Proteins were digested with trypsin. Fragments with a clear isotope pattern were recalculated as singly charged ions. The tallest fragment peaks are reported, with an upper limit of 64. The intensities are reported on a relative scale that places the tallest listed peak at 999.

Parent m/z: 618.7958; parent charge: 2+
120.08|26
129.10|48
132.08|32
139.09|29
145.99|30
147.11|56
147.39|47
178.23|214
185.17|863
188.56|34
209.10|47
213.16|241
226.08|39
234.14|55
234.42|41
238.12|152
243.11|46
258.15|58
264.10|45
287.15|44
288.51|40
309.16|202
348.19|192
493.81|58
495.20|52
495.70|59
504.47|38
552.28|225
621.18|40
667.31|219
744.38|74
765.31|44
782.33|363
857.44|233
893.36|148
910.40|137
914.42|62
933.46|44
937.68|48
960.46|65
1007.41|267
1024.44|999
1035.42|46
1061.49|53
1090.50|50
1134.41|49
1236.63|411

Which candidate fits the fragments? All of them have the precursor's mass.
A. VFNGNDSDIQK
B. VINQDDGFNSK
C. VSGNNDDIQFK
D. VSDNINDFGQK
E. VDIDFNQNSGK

B, peptide VINQDDGFNSK.

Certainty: near certain
Peak assignments:
m/z 120.08: imm F
m/z 129.10: y1-H2O
m/z 147.11: y1
m/z 185.17: a2
m/z 213.16: b2
m/z 234.14: y2
m/z 243.11: internal NQ
m/z 348.19: y3
m/z 552.28: y5
m/z 667.31: y6
m/z 765.31: y7-NH3
m/z 782.33: y7
m/z 893.36: y8-NH3
m/z 910.40: y8
m/z 1007.41: y9-NH3
m/z 1024.44: y9